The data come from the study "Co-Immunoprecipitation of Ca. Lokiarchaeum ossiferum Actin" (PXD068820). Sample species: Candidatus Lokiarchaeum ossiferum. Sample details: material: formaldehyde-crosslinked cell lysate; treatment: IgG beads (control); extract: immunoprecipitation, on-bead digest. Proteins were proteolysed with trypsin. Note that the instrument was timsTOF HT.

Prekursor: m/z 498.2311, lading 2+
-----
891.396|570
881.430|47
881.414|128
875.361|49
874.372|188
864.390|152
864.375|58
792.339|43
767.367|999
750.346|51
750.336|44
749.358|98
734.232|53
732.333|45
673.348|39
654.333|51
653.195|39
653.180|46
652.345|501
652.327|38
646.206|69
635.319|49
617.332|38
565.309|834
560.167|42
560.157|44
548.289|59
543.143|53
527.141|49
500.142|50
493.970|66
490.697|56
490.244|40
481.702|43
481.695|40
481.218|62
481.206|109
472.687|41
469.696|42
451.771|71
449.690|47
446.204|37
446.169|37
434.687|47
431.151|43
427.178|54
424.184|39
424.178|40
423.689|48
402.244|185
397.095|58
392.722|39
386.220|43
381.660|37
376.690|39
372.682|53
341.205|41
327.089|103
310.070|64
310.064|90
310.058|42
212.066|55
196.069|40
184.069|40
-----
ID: NNDSYQVR
How sure: 0.99
Calculated mass: 994.4468 Da | Precursor mass error: +0.8 ppm | Share of listed intensity explained: 51% | Bonds covered: 5 of 7 | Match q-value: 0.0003 | Measured neutral mass: 994.448 Da
Ions assigned:
-----
891.396|570 "unknown"
881.430|47 "unknown"
881.414|128 "y(7)"
875.361|49 "unknown"
874.372|188 "unknown"
864.390|152 "y(7)-NH3"
864.375|58 "unknown"
792.339|43 "unknown"
767.367|999 "y(6)"
750.346|51 "y(6)-NH3"
750.336|44 "unknown"
749.358|98 "y(6)-H2O"
734.232|53 "unknown"
732.333|45 "unknown"
673.348|39 "unknown"
654.333|51 "unknown"
653.195|39 "unknown"
653.180|46 "unknown"
652.345|501 "y(5)"
652.327|38 "unknown"
646.206|69 "unknown"
635.319|49 "y(5)-NH3"
617.332|38 "unknown"
565.309|834 "y(4)"
560.167|42 "unknown"
560.157|44 "unknown"
548.289|59 "y(4)-NH3"
543.143|53 "unknown"
527.141|49 "unknown"
500.142|50 "unknown"
493.970|66 "unknown"
490.697|56 "unknown"
490.244|40 "unknown"
481.702|43 "unknown"
481.695|40 "unknown"
481.218|62 "unknown"
481.206|109 "unknown"
472.687|41 "unknown"
469.696|42 "unknown"
451.771|71 "unknown"
449.690|47 "unknown"
446.204|37 "unknown"
446.169|37 "unknown"
434.687|47 "unknown"
431.151|43 "b(4)"
427.178|54 "unknown"
424.184|39 "unknown"
424.178|40 "unknown"
423.689|48 "unknown"
402.244|185 "y(3)"
397.095|58 "unknown"
392.722|39 "unknown"
386.220|43 "unknown"
381.660|37 "unknown"
376.690|39 "unknown"
372.682|53 "unknown"
341.205|41 "unknown"
327.089|103 "b(3)-NH3"
310.070|64 "unknown"
310.064|90 "unknown"
310.058|42 "unknown"
212.066|55 "b(2)-NH3"
196.069|40 "unknown"
184.069|40 "unknown"
-----